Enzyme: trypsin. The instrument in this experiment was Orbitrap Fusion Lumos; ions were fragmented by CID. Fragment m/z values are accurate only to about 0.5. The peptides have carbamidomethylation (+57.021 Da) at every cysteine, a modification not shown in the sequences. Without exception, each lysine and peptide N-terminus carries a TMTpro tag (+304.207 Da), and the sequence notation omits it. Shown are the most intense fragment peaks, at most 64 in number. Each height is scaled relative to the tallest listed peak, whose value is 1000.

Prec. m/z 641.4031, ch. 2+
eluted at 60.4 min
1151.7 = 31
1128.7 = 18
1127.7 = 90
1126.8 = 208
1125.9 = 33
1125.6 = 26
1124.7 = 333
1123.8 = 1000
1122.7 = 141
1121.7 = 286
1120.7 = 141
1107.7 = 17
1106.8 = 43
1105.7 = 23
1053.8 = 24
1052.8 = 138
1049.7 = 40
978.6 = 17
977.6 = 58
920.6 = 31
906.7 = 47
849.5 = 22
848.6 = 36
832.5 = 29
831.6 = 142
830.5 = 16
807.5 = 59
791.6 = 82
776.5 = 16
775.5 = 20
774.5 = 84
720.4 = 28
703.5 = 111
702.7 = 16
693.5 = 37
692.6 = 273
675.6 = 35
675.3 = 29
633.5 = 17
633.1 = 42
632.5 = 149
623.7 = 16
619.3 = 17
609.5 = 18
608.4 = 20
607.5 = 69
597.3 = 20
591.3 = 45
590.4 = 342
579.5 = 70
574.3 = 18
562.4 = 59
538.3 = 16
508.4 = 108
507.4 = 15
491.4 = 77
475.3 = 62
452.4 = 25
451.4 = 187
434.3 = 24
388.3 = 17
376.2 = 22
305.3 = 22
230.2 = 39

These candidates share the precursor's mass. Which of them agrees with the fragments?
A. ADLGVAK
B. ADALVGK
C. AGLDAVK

B

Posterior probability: 0.99
Assigned peaks:
376.2,b1
434.3,y1-NH3
451.4,y1
452.4,y1 M+1
508.4,y2
562.4,b3
590.4,y3-NH3
591.3,y3-NH3 M+1
607.5,y3
608.4,y3 M+1
632.5,parent-H2O²⁺
675.6,b4
703.5,y4-NH3
774.5,b5
775.5,b5 M+1
791.6,y5
831.6,b6
832.5,b6 M+1
906.7,y6